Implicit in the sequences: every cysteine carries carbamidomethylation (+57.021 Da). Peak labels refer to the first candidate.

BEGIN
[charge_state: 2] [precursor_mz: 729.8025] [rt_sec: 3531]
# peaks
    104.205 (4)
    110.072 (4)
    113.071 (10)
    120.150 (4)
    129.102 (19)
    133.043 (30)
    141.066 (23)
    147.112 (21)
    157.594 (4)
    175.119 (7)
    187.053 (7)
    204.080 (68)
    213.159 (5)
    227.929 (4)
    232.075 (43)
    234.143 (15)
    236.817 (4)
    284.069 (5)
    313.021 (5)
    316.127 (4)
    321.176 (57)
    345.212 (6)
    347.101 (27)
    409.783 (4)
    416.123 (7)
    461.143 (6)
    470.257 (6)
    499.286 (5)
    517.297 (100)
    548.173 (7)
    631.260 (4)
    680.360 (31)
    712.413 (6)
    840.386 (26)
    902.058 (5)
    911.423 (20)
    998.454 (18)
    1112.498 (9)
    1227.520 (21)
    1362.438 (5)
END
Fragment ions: {"y(1) +K": 147.112, "y(2) +S": 234.143, "y(3) +S": 321.176, "y(5) +PV": 517.297, "y(6) +Y": 680.360, "y(7) +C": 840.386, "y(8) +A": 911.423, "y(9) +S": 998.454, "y(10) +N": 1112.498, "y(11) +D": 1227.520, "b(2) +CA": 232.075, "b(3) +D": 347.101, "b(4) +N": 461.143, "b(5) +S": 548.173, "y(1)-H2O": 129.102, "y(5)-H2O": 499.286, "a(1)": 133.043, "a(2)": 204.080}
Peptide call: CADNSACYPVSSK
Match probability: 99%
Modifications: only the fixed ones
Molecular formula: C58H91N17O23S2
Precursor error: -0.7 ppm
Protein match: MAM domain-containing protein (TRIADDRAFT_64188, B3S5U0)
Location: 2059-2071
Measured neutral mass: 1457.590 Da
Residues whose order the peaks leave open: C1-A2, P9-V10

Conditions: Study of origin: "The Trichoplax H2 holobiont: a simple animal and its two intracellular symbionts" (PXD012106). Taxon: Trichoplax sp. H2. FASP digestion of pooled Trichoplax (10 or 30 animals), 0.8-3 ug peptide, nanoLC 75 cm C18 column with 460 min gradient, Q Exactive Plus. Sample details: material: whole animals. The protease used was trypsin. MS2 fragmentation method: HCD.